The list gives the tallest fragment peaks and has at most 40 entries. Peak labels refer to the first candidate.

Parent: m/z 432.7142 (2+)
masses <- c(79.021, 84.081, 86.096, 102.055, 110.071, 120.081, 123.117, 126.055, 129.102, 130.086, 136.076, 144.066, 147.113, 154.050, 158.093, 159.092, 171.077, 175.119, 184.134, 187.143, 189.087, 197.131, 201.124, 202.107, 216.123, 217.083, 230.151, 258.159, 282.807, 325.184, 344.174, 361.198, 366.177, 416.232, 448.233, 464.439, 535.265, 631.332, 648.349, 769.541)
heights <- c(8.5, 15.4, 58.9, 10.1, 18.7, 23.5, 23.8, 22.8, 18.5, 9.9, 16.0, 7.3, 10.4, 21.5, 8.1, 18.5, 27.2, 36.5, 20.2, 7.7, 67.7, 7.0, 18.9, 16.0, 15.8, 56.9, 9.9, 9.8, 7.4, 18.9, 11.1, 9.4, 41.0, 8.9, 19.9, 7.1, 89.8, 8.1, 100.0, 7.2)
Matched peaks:
| m/z | ion |
|---|---|
| 175.12 | y1 +R |
| 361.20 | y2 +W |
| 448.23 | y3 +S |
| 535.27 | y4 +S |
| 648.35 | y5 +L |
| 217.08 | b2 +SE |
| 158.09 | y1-NH3 |
| 344.17 | y2-NH3 |
| 189.09 | a2 |
| 201.12 | int LS |
| 86.10 | imm(L/I) |
| 102.06 | imm(E) |
| 159.09 | imm(W) |
First choice: SELSSWR - 99%
Modifications: none
Theoretical neutral mass: 863.4137 Da
Precursor error: +0.1 ppm
Species: Homo sapiens
Residues whose order the peaks leave open: S1-E2

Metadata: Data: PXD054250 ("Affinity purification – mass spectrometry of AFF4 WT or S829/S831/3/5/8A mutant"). The sample was taken from Homo sapiens. The sample: strain: HEK293T; material: cells; treatment: insulin; dose: 100 nM; time: 30 min; extract: anti-FLAG immunoprecipitation. Protein digestion was performed with trypsin. The instrument was Orbitrap Fusion Lumos. Fragment peaks have been charge-reduced to 1+ wherever their charge could be determined.